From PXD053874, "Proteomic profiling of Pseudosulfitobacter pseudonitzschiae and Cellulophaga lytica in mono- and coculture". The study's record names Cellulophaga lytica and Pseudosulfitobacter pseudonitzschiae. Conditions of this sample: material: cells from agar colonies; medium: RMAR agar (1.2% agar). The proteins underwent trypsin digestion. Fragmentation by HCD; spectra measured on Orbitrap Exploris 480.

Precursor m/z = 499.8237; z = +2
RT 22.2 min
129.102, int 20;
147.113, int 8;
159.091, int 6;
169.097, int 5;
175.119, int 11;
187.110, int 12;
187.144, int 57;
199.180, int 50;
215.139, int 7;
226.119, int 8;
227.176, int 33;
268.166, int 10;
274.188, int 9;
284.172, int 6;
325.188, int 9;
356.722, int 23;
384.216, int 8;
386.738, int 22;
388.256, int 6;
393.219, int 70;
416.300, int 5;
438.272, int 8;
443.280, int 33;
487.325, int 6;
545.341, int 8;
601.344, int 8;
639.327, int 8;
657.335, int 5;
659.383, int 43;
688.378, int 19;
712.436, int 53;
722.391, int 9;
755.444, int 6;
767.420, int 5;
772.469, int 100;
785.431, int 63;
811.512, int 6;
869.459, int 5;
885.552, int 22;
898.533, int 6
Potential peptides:
  ILLNELKR - confident
PTMs: none | Precursor mass error: +4.4 ppm | Organism: Cellulophaga lytica | Order taken from the database: L6-K7
Assignments:
y6 772.469
a2 199.180
y5 659.383
b2 227.176
y7(2+) 443.280
y6(2+) 386.738
y7 885.552
y1 175.119
y4 545.341
y6-17 755.444
y3 416.300
Probable co-eluting peptide: VSVPQVIQK/2 at m/z 499.31, with y1 147.113, b2 187.110, y3 388.256, y4 487.325, y6 712.436, y8 898.533